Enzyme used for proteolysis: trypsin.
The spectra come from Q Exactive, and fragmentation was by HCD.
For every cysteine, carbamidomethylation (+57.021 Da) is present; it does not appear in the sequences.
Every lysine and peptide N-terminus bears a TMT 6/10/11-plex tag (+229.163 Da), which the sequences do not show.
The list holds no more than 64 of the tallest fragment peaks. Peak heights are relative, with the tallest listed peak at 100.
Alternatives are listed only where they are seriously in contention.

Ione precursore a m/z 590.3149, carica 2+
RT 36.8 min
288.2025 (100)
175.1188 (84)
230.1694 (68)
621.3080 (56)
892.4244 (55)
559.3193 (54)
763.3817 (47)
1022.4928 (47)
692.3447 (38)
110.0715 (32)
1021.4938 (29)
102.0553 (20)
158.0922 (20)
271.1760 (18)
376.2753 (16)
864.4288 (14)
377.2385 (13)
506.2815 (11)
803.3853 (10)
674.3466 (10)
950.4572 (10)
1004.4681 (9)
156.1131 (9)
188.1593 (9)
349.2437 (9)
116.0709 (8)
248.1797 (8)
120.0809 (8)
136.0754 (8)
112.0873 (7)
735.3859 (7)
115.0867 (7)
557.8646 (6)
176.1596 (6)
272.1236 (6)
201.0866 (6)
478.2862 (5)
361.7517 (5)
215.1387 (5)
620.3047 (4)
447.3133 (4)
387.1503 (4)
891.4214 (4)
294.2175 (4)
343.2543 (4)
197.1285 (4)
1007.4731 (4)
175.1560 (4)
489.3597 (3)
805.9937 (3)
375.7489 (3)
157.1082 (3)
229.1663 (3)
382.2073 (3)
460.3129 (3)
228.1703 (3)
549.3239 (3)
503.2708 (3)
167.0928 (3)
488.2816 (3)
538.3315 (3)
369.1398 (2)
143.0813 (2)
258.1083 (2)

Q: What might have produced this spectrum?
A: {"FEDAAEIR": 0.99}

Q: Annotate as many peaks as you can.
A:
102.0553,immonium E
112.0873,immonium R-NH3
115.0867,AA-CO internal
120.0809,immonium F
143.0813,AA internal
157.1082,y(1)-H2O
158.0922,y(1)-NH3
175.1188,y(1)
201.0866,AE internal
230.1694,tag ion
258.1083,DAA internal
271.1760,y(2)-NH3
272.1236,AAE internal
288.2025,y(2)
349.2437,a(1)
377.2385,b(1)
387.1503,EDAA internal
478.2862,a(2)
488.2816,y(4)
506.2815,b(2)
559.3193,y(5)
621.3080,b(3)
674.3466,y(6)
692.3447,b(4)
735.3859,a(5)
763.3817,b(5)
803.3853,y(7)
864.4288,a(6)
892.4244,b(6)